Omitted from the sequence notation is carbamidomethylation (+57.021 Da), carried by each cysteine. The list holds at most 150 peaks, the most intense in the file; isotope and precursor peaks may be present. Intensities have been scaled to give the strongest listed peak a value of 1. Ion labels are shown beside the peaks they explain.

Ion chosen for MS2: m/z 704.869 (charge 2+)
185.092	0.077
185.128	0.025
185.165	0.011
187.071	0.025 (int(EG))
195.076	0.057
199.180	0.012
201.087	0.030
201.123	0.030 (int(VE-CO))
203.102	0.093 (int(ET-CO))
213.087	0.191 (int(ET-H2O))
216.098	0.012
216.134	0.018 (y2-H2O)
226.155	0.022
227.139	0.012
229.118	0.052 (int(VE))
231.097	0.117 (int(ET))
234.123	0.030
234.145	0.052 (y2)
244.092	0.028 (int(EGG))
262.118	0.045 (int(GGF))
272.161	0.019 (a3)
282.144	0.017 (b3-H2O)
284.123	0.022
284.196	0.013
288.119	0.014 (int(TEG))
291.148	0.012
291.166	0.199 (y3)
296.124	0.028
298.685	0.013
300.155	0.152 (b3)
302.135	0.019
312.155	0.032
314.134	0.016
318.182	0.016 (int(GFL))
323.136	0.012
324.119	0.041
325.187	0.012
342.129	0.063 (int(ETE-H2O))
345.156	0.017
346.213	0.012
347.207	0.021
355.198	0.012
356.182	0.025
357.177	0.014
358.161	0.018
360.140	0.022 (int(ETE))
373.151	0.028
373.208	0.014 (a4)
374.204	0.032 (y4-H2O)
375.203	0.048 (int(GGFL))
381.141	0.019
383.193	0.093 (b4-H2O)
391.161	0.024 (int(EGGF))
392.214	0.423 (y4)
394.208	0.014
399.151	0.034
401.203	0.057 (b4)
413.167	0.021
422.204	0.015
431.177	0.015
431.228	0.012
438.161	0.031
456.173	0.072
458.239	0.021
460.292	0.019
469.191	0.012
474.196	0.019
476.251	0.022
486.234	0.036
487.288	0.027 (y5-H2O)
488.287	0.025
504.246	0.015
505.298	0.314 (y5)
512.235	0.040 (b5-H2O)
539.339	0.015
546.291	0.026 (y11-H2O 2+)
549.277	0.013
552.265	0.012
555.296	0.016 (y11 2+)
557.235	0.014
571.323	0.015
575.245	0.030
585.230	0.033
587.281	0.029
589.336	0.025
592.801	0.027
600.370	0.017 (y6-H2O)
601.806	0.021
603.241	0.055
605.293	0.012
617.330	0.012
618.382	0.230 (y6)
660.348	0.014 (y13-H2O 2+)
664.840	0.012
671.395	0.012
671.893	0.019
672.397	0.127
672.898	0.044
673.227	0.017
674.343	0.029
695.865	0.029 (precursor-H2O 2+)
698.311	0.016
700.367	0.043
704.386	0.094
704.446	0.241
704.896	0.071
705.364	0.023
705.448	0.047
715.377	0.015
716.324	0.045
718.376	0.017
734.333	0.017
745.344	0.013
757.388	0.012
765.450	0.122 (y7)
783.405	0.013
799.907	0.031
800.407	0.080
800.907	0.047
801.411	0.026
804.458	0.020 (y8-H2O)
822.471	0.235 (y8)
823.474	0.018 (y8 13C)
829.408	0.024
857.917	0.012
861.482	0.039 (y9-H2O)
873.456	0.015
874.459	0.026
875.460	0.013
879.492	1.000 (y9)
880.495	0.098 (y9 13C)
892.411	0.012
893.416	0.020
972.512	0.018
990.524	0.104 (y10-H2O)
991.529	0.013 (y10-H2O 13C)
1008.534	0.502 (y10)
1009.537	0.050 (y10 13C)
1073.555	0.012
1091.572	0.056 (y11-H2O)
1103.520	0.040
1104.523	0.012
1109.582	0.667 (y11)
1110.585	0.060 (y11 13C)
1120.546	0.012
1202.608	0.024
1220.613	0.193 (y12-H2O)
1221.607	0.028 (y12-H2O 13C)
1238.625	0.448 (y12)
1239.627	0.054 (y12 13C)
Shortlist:
  AVETEGGFLLTGSK (prob. 99%)
Molecular formula: C62H101N15O22; Calculated monoisotopic mass: 1407.7246 Da; Matched intensity: 70%; Protein match: Isovaleryl-CoA dehydrogenase-like protein (CTHT_0013310, G0S1E5); Protein positions: 190-203; Species: Chaetomium thermophilum; Observed mass: 1407.723 Da; Order taken from the database: A1-V2, S13-K14

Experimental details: The analysed material came from Thermochaetoides thermophila. Mitochondrial complex I was purified from the thermophilic fungus Chaetomium thermophilum for a cryo-EM structure study. A single proteomic run checks the protein composition of the purified complex. Experimental condition: material: purified mitochondrial complex I. The proteins had been digested by trypsin. Spectra were recorded on Orbitrap Fusion Lumos using HCD fragmentation.